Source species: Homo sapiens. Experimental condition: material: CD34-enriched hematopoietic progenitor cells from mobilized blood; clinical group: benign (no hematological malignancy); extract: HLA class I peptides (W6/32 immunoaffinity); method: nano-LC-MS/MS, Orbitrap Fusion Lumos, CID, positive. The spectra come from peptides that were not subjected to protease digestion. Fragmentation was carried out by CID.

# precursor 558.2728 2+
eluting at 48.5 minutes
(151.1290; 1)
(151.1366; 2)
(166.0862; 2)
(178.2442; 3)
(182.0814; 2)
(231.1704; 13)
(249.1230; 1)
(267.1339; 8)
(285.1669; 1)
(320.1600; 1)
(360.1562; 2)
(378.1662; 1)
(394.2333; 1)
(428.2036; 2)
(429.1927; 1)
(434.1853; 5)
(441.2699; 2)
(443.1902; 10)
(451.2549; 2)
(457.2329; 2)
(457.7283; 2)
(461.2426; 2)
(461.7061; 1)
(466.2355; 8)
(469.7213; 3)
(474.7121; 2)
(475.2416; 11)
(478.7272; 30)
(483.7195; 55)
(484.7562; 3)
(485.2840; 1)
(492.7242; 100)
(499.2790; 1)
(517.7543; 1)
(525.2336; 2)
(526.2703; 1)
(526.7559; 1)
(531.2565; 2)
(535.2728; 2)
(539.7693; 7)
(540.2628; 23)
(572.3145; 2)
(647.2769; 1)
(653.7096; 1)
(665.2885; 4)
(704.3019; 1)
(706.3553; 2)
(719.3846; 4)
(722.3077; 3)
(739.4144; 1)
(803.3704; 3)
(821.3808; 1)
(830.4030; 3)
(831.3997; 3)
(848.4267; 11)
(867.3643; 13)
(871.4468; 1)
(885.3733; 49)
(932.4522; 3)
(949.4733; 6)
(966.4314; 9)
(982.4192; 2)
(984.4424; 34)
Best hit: ERDYTGYVL (near certain, 99%)
PTMs: none; Formula: C50H74N12O17; Monoisotopic mass: 1114.5295 Da; Precursor mass error: +1.4 ppm; Matched intensity: 63%; Source protein: DnaJ homolog subfamily C member 16 (DNAJC16, Q9Y2G8); Protein positions: 691-699; Taxon: Homo sapiens; Order not fixed by the main ion series: E1-T5
Ion assignments: {"492.72": "b8 2+", "483.72": "b8-H2O 2+", "885.37": "b7", "984.44": "b8", "231.17": "y2", "867.36": "b7-H2O", "443.19": "b7 2+", "966.43": "b8-H2O", "434.19": "b7-H2O 2+", "665.29": "b5", "722.31": "b6", "451.25": "y4", "647.28": "b5-H2O", "394.23": "y3", "320.16": "GYV internal", "704.30": "b6-H2O"}
Looks chimeric with: QRISSFETF/2 at m/z 557.78, with y1 166.09, y2 267.13, b2 285.17, b4 485.28, b5 572.31, b6 719.38, b7 848.43, b8 949.47